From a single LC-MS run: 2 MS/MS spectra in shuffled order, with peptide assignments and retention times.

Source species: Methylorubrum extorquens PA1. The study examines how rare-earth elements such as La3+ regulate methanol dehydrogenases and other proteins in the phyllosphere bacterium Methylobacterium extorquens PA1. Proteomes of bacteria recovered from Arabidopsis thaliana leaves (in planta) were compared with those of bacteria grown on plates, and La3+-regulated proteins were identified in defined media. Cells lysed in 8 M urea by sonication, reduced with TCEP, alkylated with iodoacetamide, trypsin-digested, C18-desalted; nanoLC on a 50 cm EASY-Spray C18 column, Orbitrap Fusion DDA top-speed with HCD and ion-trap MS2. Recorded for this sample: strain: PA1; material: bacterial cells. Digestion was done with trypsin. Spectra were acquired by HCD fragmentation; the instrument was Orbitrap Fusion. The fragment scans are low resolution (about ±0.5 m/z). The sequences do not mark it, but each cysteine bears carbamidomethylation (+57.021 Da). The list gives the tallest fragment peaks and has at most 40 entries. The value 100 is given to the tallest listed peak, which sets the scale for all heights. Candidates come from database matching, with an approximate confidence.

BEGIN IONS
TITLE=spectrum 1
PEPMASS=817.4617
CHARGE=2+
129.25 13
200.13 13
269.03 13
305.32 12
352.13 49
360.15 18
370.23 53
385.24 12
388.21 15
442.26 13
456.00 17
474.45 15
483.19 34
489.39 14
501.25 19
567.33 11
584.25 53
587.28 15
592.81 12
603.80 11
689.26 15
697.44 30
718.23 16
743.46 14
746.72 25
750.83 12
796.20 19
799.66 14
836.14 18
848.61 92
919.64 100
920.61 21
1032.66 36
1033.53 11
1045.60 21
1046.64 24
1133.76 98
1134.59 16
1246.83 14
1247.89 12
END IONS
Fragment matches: 489.39 y4, 848.61 y7 +PYV, 919.64 y8 +A, 1032.66 y9 +I, 1133.76 y10 +T, 567.33 y10²⁺, 1246.83 y11 +L, 718.23 y13²⁺ +ST, 746.72 y14²⁺ +G, 200.13 b2 +(carb)-VG, 388.21 b4 +ST, 501.25 b5 +L, 1046.64 b10, 129.25 y1-H2O, 370.23 b4-H2O, 483.19 b5-H2O, 584.25 b6-H2O, 697.44 b7-H2O, 920.61 y8 13C, 1033.53 y9 13C, 1134.59 y10 13C, 1247.89 y11 13C
Possible identities:
1) (carb)-VGSTLTIAPYVVKDK, probability 0.85
Recorded at 75.5 min

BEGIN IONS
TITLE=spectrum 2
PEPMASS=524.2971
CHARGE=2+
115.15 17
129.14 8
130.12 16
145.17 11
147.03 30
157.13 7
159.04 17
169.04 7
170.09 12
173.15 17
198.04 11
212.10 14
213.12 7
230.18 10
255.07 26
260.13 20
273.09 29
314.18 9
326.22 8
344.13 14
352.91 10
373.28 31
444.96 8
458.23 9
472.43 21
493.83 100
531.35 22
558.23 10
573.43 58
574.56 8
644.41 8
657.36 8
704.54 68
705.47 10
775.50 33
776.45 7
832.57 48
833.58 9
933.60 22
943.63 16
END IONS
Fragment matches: 147.03 y1 +K, 260.13 y2 +L, 373.28 y3 +L, 472.43 y4 +V, 573.43 y5 +T, 704.54 y6 +M, 352.91 y6²⁺, 775.50 y7 +A, 832.57 y8 +G, 933.60 y9 +T, 115.15 b1 +(carb)-A, 273.09 b3 +TG, 344.13 b4 +A, 129.14 y1-H2O, 130.12 y1-NH3, 198.04 b2-H2O, 255.07 b3-H2O, 326.22 b4-H2O, 558.23 b6-H2O, 657.36 b7-H2O, 574.56 y5 13C, 705.47 y6 13C, 776.45 y7 13C, 833.58 y8 13C
Possible identities:
1) (carb)-ATGAMTVLLK, probability 0.85
Recorded at 83.1 min